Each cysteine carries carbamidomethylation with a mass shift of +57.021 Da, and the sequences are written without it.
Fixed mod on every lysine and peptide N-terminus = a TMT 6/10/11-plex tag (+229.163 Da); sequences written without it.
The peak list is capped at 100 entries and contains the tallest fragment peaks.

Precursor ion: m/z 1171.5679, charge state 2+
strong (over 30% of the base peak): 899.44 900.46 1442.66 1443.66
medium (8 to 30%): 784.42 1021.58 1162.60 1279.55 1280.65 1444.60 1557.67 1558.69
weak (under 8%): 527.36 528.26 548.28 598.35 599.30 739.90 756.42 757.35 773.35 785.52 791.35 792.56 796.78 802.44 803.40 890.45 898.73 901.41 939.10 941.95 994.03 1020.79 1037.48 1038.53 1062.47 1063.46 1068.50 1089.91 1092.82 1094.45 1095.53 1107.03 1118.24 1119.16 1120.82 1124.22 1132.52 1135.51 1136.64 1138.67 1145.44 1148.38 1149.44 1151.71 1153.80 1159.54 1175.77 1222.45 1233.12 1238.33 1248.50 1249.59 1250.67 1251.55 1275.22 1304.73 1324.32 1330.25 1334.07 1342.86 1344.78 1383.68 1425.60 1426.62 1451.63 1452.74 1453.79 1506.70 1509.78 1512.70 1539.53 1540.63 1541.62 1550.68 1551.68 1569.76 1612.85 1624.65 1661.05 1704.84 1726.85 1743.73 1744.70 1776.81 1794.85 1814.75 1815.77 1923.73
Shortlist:
1) APEAWDYGQ[+0.9840]GFVNEEMIR: 80%
Labelled peaks:
548.28	y4
791.35	y6
890.45	y7
1037.48	y8
1094.45	y9
1280.65	y11
1443.66	y12
1558.69	y13
1744.70	y14
1815.77	y15
1021.58	y17 2+
527.36	b3
598.35	b4
784.42	b5
899.44	b6
1062.47	b7
1248.50	b9
1551.68	b12
1794.85	b14
1923.73	b15
773.35	y6-H2O
1425.60	y12-H2O
1426.62	y12-NH3
1540.63	y13-H2O
1726.85	y14-H2O
1776.81	b14-H2O
756.42	a5
1162.60	p-H2O 2+
528.26	b3 isotope
785.52	b5 isotope
900.46	b6 isotope
1038.53	y8 isotope
1095.53	y9 isotope
1249.59	b9 isotope
1444.60	y12 isotope

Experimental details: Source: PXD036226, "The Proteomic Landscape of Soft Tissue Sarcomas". The biological material was derived from Homo sapiens. The sample: material: formalin-fixed paraffin-embedded tumour tissue; clinical group: soft tissue sarcoma; mixed: 10 sarcoma patient samples plus pooled reference; fraction: high-pH fraction 04. Proteins were subjected to digestion with trypsin. Acquisition details: instrument Orbitrap Fusion Lumos, fragmentation CID. The fragment scans are low resolution (about ±0.5 m/z).